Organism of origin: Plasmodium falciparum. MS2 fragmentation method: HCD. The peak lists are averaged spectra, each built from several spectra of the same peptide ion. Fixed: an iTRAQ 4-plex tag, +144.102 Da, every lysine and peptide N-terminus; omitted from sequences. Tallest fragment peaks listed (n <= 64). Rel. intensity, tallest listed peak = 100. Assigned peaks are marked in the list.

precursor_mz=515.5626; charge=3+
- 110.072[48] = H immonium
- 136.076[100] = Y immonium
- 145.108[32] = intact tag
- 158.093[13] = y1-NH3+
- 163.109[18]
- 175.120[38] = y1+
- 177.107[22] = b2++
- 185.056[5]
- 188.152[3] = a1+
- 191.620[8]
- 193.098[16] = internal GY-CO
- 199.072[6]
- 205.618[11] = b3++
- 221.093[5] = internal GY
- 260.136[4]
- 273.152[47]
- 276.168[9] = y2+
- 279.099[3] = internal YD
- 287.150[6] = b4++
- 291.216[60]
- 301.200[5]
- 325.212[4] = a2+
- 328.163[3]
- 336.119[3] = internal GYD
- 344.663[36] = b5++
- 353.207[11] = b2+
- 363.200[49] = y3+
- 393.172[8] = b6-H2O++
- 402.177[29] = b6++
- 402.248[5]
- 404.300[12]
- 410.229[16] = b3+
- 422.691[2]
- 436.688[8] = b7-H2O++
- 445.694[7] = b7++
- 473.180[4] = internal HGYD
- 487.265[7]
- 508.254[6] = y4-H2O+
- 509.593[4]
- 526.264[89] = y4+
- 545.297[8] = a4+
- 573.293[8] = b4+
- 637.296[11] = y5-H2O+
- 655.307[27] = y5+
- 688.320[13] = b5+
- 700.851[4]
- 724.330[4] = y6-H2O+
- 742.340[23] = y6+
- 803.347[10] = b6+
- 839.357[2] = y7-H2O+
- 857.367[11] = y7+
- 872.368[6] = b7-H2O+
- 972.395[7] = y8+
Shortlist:
- AHGYDDSEYSTR (prob. 99%)
Modified residues: only the fixed ones; Elemental formula: C62[13C]3H93N18[15N]O25; Bonds covered: 10 of 11